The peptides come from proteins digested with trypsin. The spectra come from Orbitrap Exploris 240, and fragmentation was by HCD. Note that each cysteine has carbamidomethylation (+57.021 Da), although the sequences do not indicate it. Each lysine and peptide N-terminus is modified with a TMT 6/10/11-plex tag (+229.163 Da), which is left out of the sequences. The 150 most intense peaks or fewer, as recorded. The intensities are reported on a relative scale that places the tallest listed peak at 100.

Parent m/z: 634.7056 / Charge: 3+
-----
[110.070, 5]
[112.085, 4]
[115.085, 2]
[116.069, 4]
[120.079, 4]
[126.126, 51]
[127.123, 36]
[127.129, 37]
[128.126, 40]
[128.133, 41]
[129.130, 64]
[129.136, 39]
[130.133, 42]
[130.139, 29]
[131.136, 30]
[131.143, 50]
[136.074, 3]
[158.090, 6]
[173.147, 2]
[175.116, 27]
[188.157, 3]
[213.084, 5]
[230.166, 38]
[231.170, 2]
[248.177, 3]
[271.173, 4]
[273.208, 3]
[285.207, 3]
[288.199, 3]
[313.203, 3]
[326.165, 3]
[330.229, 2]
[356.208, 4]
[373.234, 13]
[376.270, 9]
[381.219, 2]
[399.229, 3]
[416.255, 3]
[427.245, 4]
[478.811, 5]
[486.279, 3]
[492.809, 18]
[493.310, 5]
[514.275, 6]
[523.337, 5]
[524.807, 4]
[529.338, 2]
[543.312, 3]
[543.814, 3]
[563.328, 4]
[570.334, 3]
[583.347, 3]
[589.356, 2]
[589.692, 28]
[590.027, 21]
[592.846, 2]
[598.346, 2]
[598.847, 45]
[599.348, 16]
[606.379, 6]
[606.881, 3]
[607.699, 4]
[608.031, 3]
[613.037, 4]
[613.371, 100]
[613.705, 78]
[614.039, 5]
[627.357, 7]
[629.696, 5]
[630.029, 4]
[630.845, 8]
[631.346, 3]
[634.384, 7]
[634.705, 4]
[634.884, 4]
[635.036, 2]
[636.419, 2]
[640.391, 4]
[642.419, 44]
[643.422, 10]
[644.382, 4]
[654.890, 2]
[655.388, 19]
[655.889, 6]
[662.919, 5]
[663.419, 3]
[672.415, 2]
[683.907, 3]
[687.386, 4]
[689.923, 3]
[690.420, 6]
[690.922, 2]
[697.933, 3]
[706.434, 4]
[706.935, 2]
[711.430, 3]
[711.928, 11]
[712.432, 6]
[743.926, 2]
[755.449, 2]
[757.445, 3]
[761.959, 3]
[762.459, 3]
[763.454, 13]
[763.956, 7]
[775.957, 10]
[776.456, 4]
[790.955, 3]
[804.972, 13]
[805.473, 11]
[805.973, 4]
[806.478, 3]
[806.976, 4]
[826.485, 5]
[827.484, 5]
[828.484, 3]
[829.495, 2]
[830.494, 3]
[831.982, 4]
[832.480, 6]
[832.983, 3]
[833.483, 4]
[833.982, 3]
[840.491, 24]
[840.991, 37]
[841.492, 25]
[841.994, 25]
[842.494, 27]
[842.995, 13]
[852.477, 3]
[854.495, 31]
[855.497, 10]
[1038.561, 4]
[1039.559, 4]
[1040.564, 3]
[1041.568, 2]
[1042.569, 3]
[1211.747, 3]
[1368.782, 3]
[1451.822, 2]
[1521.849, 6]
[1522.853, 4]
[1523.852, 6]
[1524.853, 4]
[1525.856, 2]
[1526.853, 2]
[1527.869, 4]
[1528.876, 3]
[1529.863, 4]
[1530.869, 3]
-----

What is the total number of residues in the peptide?
Its length is 12 residues.

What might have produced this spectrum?
M(ox)NSIKPDLIQLR, probability 0.99

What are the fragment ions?
y1+ 175.116
y2+ 288.199
y3+ 416.255
y4+ 529.338
y5+ 642.419
y6+ 757.445
y7+ 854.495
y8+ 1211.747
y8++ 606.379
y9++ 662.919
y10++ 706.434
y11++ 763.454
b5++ 524.807
b7++ 630.845
b8++ 687.386
b9++ 743.926
y1-NH3+ 158.090
y2-NH3+ 271.173
y3-NH3+ 399.229
y5-NH3++ 313.203
b2-CH4SO+ 427.245
b3-CH4SO+ 514.275
b4-CH4SO+ 627.357
prec-CH4SO+++ 613.371
prec+++ 634.705
internal PDL 326.165
internal KPD 570.334
internal NSIK 672.415
immonium R-NH3 112.085
cleaved tag 230.166
reporter 126.126
reporter 127.123
reporter 127.129
reporter 128.126
reporter 128.133
reporter 129.130
reporter 129.136
reporter 130.133
reporter 130.139
reporter 131.136
reporter 131.143
cleaved tag M+1 231.170
y8++ M+1 606.881
prec-CH4SO+++ M+1 613.705
prec-CH4SO+++ M+2 614.039
b7++ M+1 631.346
prec+++ M+1 635.036
y5+ M+1 643.422
y9++ M+1 663.419
y10++ M+1 706.935
y11++ M+1 763.956
y7+ M+1 855.497

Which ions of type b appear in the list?
b5, b7, b8 and b9.

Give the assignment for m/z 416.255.
It is y3+ at m/z 416.255: the last 3 residues (QLR), charge 1+.

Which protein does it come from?
Phosphatidylinositol 3-kinase regulatory subunit gamma (Pik3r3, Q64143), residues 295 to 306; the same sequence is also encoded elsewhere (other genes: 3).